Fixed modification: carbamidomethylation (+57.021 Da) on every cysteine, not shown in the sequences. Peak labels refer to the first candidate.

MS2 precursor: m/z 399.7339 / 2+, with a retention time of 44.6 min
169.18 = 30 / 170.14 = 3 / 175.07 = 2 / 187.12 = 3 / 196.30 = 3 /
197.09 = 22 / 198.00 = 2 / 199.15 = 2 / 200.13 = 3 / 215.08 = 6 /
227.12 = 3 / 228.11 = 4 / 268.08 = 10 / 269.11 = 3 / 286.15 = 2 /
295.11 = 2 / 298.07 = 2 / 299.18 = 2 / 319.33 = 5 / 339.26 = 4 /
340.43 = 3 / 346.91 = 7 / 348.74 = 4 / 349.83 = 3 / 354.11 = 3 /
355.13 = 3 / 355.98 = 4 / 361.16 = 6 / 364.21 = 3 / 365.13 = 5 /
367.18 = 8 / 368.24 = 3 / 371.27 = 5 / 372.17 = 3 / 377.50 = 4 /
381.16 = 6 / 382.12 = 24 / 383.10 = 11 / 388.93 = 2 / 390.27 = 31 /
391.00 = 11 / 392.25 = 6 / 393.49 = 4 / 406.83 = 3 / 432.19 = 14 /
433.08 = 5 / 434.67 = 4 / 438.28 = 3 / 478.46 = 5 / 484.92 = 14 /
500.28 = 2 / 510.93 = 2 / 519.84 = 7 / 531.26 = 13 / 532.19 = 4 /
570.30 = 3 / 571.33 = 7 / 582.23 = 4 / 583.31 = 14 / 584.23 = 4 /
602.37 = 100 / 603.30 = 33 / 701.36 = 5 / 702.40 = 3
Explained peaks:
y1	175.07
y2	361.16
y3	432.19
y4	531.26
y5	602.37
y6	701.36
b2	197.09
b3	268.08
b4	367.18
b5	438.28
a2	169.18
precursor-H2O 2+	390.27
y3 iso1	433.08
y4 iso1	532.19
y5 iso1	603.30
y6 iso1	702.40
Candidate: PVAVAWR
Certainty: very high
Also possible: none close
Mods: none; Calculated monoisotopic mass: 797.4548 Da; Share of listed intensity explained: 55%; Backbone bonds with an ion: 6 of 6; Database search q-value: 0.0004; Source protein: Intermembrane phospholipid transport system lipoprotein MlaA (mlaA, P76506); Residues whose order the peaks leave open: none

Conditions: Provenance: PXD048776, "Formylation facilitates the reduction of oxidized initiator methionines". Material from Escherichia coli was analysed. Experimental condition: method: C18 nanoLC, Orbitrap Fusion Lumos, positive mode, DDA CID. The digesting enzyme was trypsin. Peptides were fragmented with CID. Fragment m/z values are accurate only to about 0.5.